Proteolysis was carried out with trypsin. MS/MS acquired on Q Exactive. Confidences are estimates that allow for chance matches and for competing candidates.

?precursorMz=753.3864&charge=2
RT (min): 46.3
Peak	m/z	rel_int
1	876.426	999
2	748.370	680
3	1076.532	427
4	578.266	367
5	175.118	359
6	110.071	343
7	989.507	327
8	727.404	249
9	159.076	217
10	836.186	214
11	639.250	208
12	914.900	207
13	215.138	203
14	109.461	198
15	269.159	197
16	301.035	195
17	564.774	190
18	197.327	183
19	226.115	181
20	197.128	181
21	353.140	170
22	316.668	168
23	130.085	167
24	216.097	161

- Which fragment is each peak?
  y1 +R 175.118
y5 578.266
y7 +GI 748.370
y8 +Q 876.426
y9 +I 989.507
y10 +S 1076.532
b2 +LT 215.138
b2-H2O 197.128
internal-TN 216.097

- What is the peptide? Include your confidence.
    LTNTSIQGISGQMR [almost certain, 99%]

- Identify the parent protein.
  YhdP central domain-containing protein (NITMOv2_3250, A0A0K2GFA7), residues 895 to 908.

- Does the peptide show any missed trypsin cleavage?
  The peptide contains none.

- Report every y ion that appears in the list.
  y1, y5, y7, y8, y9 and y10.